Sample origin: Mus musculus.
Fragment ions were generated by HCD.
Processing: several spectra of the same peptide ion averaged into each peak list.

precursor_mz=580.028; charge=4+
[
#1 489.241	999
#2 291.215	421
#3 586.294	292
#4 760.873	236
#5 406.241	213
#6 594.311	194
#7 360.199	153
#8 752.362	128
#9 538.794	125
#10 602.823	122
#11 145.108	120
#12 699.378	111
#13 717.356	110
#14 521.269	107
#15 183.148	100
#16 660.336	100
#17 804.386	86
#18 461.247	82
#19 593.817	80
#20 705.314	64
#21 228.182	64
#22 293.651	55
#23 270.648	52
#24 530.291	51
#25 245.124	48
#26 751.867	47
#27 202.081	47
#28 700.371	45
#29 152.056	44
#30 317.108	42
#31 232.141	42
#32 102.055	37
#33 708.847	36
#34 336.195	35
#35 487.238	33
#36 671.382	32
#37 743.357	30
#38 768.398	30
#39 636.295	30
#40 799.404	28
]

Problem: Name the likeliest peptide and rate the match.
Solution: [iTRAQ4plex]-SQEPISNDQK[iTRAQ4plex]VS[Phospho]DDDK[iTRAQ4plex]
Confidence in the match: confident
Lower-ranked matches: n/a

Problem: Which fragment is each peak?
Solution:
imm. E	102.055
whole tag	145.108
int(SN)	202.081
b1	232.141
y1	291.215
int(SND)	317.108
b2	360.199
y2	406.241
a3	461.247
b3	489.241
y3	521.269
y7-H3PO4++	538.794
b4	586.294
y8-H3PO4++	602.823
y4	636.295
y9-H3PO4++	660.336
a5	671.382
b5	699.378
b5 isotope	700.371
y5-H3PO4	705.314
y10-H3PO4++	717.356
y11-H3PO4++	760.873
b6-H2O	768.398
y6-H3PO4	804.386

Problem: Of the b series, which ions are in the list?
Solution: b1, b2, b3, b4 and b5.